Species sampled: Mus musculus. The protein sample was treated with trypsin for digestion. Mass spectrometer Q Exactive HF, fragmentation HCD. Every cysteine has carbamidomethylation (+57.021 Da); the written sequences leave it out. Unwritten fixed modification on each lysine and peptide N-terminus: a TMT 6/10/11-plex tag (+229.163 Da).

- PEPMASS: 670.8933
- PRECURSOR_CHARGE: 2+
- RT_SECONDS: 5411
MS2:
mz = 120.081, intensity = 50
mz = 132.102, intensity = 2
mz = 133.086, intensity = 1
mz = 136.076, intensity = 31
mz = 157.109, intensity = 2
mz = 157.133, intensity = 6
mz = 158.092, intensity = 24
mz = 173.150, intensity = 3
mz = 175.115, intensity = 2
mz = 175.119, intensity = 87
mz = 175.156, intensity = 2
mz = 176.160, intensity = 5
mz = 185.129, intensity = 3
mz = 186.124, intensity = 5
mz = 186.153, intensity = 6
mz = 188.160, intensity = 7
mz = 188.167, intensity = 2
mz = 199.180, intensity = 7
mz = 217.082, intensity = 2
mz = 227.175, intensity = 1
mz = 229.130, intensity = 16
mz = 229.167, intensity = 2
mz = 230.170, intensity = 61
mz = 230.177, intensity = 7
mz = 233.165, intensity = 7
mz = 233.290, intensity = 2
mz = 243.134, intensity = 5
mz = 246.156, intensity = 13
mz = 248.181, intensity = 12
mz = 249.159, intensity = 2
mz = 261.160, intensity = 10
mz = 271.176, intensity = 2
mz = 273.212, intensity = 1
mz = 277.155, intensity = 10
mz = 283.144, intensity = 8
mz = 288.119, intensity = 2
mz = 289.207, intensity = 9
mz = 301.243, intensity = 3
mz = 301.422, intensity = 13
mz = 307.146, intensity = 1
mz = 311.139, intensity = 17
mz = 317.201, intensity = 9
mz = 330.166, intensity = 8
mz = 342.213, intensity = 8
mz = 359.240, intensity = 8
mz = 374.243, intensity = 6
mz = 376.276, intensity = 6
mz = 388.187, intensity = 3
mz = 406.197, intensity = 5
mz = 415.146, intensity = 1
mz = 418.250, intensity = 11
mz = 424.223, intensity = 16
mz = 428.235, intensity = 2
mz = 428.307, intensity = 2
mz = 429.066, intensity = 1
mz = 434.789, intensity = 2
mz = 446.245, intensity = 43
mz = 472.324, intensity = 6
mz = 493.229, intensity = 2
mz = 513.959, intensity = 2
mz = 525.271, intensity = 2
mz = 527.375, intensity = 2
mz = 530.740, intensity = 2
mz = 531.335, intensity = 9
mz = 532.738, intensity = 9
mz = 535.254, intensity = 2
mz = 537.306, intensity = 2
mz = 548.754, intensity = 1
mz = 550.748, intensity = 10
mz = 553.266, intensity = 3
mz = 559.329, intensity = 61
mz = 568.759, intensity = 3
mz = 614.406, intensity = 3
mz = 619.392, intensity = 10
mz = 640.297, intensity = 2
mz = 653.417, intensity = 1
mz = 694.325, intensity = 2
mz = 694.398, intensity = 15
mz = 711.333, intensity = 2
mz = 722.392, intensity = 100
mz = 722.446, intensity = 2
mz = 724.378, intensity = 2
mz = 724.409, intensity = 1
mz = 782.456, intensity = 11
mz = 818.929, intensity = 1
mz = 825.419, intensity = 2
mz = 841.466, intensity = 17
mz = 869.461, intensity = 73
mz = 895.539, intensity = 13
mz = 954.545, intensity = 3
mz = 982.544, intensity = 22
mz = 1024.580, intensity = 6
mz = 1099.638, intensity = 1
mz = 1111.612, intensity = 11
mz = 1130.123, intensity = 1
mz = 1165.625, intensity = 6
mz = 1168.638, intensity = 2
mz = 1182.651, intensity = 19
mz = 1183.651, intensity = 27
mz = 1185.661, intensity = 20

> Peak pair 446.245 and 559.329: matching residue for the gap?
A difference of 113.084 is observed; it matches leucine or isoleucine (L/I), residue mass 113.084.

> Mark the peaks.
m/z 175.119: y1 +R
m/z 246.156: y2 +A
m/z 359.240: y3 +I
m/z 472.324: y4 +L
m/z 619.392: y5 +F
m/z 782.456: y6 +Y
m/z 895.539: y7 +L
m/z 1024.580: y8 +E
m/z 317.201: b1 +S
m/z 446.245: b2 +E
m/z 559.329: b3 +L
m/z 722.392: b4 +Y
m/z 869.461: b5 +F
m/z 982.544: b6 +L
m/z 157.109: y1-H2O
m/z 158.092: y1-NH3
m/z 229.130: y2-NH3
m/z 342.213: y3-NH3
m/z 428.235: b2-H2O
m/z 289.207: a1
m/z 418.250: a2
m/z 531.335: a3
m/z 694.398: a4
m/z 841.466: a5
m/z 954.545: a6
m/z 157.133: int. IA-CO
m/z 185.129: int. IA
m/z 199.180: int. LI-CO
m/z 227.175: int. LI
m/z 233.165: int. FL-CO
m/z 243.134: int. EL
m/z 249.159: int. LY-CO
m/z 261.160: int. FL
m/z 277.155: int. LY
m/z 283.144: int. YF-CO
m/z 311.139: int. YF
m/z 374.243: int. FLI
m/z 388.187: int. ELY-H2O
m/z 406.197: int. ELY
m/z 424.223: int. LYF
m/z 537.306: int. LYFL
m/z 553.266: int. ELYF
m/z 120.081: immonium F
m/z 136.076: immonium Y
m/z 230.170: cleaved tag

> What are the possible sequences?
* SELYFLIAR	99%

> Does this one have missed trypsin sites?
The peptide contains none.